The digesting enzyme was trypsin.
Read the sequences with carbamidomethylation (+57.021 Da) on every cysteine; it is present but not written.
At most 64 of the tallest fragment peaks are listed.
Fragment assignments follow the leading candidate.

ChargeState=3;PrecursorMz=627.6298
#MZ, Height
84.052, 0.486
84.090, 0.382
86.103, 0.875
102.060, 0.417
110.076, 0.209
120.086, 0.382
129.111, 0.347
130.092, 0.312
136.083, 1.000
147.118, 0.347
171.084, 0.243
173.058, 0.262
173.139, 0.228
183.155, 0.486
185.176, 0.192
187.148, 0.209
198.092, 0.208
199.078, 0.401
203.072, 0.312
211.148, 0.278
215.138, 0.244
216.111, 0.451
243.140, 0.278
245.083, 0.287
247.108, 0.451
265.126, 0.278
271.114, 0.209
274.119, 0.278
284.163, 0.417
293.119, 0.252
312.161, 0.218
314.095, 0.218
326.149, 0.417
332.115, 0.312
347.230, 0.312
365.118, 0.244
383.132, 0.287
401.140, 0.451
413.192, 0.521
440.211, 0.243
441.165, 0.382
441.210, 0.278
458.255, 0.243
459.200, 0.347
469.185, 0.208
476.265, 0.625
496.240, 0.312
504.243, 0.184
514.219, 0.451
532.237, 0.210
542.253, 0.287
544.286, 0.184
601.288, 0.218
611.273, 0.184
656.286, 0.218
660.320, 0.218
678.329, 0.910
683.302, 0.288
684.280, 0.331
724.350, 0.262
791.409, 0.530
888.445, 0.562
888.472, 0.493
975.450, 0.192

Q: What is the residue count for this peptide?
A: Length: 17 residues.

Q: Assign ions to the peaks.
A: 147.118 (y1+), 347.230 (y3+), 476.265 (y4+), 678.329 (y6+), 791.409 (y7+), 888.472 (y8+), 173.058 (b2+), 459.200 (b5+), 458.255 (y4-H2O+), 660.320 (y6-H2O+), 441.165 (b5-H2O+), 683.302 (b7-H2O+), 684.280 (b7-NH3+), 314.095 (SDE-H2O internal), 332.115 (SDE internal), 542.253 (PLSDE internal)

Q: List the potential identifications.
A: DGANTLEYEPLSDESLK
Confidence: 0.99
Not ruled out: none

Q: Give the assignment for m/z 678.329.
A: The ion observed at m/z 678.329 is y6+. It represents the last 6 residues (SDESLK), charge 1+.

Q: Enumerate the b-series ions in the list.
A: b2 and b5.